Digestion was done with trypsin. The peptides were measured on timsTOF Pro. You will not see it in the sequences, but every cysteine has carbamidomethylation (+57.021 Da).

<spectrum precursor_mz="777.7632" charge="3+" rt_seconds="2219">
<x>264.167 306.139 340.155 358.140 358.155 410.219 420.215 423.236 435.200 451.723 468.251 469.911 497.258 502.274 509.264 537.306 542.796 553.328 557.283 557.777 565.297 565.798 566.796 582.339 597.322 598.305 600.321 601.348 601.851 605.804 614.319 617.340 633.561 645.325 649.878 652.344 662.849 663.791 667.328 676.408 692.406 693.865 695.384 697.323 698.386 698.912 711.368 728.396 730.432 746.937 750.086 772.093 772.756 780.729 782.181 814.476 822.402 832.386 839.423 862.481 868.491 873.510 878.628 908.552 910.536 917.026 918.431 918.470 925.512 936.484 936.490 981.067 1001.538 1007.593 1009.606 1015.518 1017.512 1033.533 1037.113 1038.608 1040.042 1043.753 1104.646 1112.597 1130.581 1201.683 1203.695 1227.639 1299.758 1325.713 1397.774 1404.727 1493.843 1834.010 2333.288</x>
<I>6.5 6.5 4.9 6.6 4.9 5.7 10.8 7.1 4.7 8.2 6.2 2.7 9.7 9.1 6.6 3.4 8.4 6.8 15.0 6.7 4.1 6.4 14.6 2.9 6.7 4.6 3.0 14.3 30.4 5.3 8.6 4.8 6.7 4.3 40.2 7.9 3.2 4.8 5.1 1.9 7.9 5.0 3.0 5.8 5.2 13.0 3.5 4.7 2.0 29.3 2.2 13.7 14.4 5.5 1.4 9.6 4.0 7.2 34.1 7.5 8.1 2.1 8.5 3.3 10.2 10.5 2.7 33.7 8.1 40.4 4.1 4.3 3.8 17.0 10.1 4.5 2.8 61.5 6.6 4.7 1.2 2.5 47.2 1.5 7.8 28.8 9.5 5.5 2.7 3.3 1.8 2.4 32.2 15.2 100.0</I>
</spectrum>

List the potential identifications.
1. EEIKPNQPPPPPPPPKVDQVK (99%)

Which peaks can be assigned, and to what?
{"b7^2": 420.22, "PPKVD internal": 537.31, "b10-NH3^2": 557.28, "b10^2": 565.80, "b5": 597.32, "y11^2": 601.35, "b11-NH3^2": 605.80, "b11^2": 614.32, "y12^2": 649.88, "b12^2": 662.85, "b6": 711.37, "y14^2": 746.94, "precursor-NH3^3": 772.09, "b7-NH3": 822.40, "b7": 839.42, "y8": 910.54, "b8-H2O": 918.47, "b8": 936.48, "y9": 1007.59, "b9-H2O": 1015.52, "b9": 1033.53, "y19^2": 1037.11, "y10": 1104.65, "b10": 1130.58, "y11": 1201.68, "b11": 1227.64, "b13-NH3": 1404.73}

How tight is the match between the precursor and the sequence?
m/z calculated: 777.7618. Resulting error: +1.9 ppm.

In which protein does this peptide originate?
Outer membrane transport energization protein TonB (SAMN05444388_11110, A0A1M5T6L6), residues 84 to 104 (other genes whose proteins hold it: 1).